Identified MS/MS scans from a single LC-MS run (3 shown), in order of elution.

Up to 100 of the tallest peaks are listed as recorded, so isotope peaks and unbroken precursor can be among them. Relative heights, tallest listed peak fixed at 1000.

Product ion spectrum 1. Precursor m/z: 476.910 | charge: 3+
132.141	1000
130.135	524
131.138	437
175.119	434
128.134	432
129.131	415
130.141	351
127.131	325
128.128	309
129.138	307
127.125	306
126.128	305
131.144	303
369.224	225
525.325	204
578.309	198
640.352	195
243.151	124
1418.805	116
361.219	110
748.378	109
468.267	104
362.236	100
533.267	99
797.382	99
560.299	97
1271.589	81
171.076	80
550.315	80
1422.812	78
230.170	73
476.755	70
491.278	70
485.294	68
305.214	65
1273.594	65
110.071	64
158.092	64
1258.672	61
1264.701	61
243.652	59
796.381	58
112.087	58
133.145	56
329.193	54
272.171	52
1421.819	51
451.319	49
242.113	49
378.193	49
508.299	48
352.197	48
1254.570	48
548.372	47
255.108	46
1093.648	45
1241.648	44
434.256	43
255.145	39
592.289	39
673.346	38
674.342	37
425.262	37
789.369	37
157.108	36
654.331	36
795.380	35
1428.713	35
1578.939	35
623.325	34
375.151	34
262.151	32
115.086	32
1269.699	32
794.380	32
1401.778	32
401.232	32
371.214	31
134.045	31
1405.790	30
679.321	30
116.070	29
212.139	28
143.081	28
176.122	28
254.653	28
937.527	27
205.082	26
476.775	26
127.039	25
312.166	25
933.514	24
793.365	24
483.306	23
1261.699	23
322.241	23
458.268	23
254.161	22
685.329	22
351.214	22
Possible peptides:
1. (+304.21)-H(+15.99)TDDDRPPR: 0.90
Modified residues: a TMTpro tag on the N-terminus and oxidation on H1 | Calculated monoisotopic mass: 1427.7078 Da | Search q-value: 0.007
Ions assigned: 110.071 [imm H], 112.087 [imm R-NH3], 126.128 [reporter], 127.125 [reporter], 127.131 [reporter], 128.128 [reporter], 128.134 [reporter], 129.131 [reporter], 129.138 [reporter], 130.135 [reporter], 130.141 [reporter], 131.138 [reporter], 131.144 [reporter], 132.141 [reporter], 133.145 [reporter], 157.108 [y1-H2O], 158.092 [y1-NH3], 175.119 [y1], 176.122 [y1 M+1], 254.161 [y2-H2O], 254.653 [y4-NH3++], 255.145 [y2-NH3], 272.171 [y2], 305.214 [tag ion], 312.166 [y5-NH3++], 351.214 [y3-H2O], 352.197 [y3-NH3], 369.224 [y3], 378.193 [y6++], 458.268 [b1], 508.299 [y4-NH3], 525.325 [y4], 623.325 [y5-NH3], 640.352 [y5], 789.369 [b4], 1428.713 [precursor]

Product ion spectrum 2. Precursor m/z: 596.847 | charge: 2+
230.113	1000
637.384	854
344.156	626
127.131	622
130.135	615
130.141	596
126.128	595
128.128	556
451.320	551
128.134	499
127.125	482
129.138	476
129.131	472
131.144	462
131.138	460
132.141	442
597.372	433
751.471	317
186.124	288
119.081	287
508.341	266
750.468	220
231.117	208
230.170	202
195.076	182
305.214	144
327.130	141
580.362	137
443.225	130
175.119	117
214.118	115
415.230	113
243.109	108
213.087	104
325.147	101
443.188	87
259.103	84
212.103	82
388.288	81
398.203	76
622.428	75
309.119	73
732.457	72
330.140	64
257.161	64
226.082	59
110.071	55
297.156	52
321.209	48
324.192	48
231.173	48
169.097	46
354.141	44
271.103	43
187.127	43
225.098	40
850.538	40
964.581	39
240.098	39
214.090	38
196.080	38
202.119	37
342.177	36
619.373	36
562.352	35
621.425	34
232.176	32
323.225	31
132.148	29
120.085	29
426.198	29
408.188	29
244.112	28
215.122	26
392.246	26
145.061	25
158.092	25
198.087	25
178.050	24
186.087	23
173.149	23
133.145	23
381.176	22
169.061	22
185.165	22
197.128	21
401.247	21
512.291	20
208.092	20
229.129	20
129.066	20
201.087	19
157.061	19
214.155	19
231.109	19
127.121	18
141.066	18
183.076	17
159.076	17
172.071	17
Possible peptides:
1. TQNVLGEK(+304.21): 0.99
Modified residues: a TMTpro tag on K8 | Calculated monoisotopic mass: 1191.6784 Da | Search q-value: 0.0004
Ions assigned: 126.128 [reporter], 127.121 [reporter], 127.125 [reporter], 127.131 [reporter], 128.128 [reporter], 128.134 [reporter], 129.131 [reporter], 129.138 [reporter], 130.135 [reporter], 130.141 [reporter], 131.138 [reporter], 131.144 [reporter], 132.141 [reporter], 132.148 [reporter], 133.145 [reporter], 186.124 [internal-NV-CO], 187.127 [internal-NV-CO M+1], 202.119 [a2], 212.103 [b2-H2O], 213.087 [b2-NH3], 214.090 [b2-NH3 M+1], 214.118 [internal-NV], 215.122 [internal-NV M+1], 230.113 [b2], 231.117 [b2 M+1], 243.109 [internal-QN], 244.112 [internal-QN M+1], 305.214 [tag ion], 327.130 [b3-NH3], 342.177 [internal-QNV], 344.156 [b3], 415.230 [a4], 426.198 [b4-NH3], 443.225 [b4], 451.320 [y1], 562.352 [y2-H2O], 580.362 [y2], 619.373 [y3-H2O], 637.384 [y3], 732.457 [y4-H2O], 750.468 [y4]

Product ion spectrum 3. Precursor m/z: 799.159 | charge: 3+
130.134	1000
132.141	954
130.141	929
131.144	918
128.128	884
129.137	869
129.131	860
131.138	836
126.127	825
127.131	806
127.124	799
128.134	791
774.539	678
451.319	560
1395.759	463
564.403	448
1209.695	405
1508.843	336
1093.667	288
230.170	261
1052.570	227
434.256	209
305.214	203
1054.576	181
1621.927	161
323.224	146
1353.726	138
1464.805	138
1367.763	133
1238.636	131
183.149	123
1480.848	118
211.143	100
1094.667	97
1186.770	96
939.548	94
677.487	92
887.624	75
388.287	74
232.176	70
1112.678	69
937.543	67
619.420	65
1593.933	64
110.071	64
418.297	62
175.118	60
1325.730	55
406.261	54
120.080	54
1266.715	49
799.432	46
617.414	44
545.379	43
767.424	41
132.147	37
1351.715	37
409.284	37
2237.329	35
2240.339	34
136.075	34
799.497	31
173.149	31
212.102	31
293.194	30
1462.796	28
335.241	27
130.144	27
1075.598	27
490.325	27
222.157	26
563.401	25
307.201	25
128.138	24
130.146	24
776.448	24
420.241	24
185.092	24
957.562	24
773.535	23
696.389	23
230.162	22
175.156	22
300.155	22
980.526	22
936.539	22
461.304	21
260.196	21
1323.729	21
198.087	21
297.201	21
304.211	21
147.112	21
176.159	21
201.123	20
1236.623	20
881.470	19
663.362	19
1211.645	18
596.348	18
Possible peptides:
1. (+304.21)-ELK(+304.21)DN(+0.98)GELLPILK(+304.21): 0.98
Modified residues: a TMTpro tag on the N-terminus, a TMTpro tag on K3, deamidation on N5 and a TMTpro tag on K13 | Calculated monoisotopic mass: 2394.4555 Da | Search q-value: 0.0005
Ions assigned: 126.127 [reporter], 127.124 [reporter], 127.131 [reporter], 128.128 [reporter], 128.134 [reporter], 128.138 [reporter], 129.131 [reporter], 129.137 [reporter], 130.134 [reporter], 130.141 [reporter], 130.144 [reporter], 130.146 [reporter], 131.138 [reporter], 131.144 [reporter], 132.141 [reporter], 132.147 [reporter], 183.149 [internal-LP-CO], 211.143 [internal-LP], 300.155 [internal-GEL], 305.214 [tag ion], 406.261 [a1], 434.256 [b1], 451.319 [y1], 490.325 [b3++], 564.403 [y2], 596.348 [b5-H2O++], 663.362 [internal-K(+304.21)DN(+0.98)], 677.487 [y3], 774.539 [y4], 776.448 [internal-LK(+304.21)DN(+0.98)], 887.624 [y5], 1186.770 [y8], 1209.695 [b5], 1266.715 [b6], 1367.763 [a7], 1395.759 [b7], 1480.848 [a8], 1508.843 [b8], 1593.933 [a9], 1621.927 [b9]

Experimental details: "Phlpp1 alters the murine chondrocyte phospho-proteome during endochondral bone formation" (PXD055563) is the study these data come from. The sample was sourced from Mus musculus. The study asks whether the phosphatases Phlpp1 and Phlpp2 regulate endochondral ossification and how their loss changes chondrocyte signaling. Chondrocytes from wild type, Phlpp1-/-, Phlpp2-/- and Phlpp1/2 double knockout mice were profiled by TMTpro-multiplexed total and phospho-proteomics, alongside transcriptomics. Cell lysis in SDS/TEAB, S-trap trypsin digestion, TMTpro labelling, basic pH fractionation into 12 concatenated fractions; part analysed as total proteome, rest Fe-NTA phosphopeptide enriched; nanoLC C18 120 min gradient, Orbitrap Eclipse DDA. Sample details: material: chondrocytes; extract: total protein (unenriched); fraction: 06. Peptides were generated by digestion with trypsin.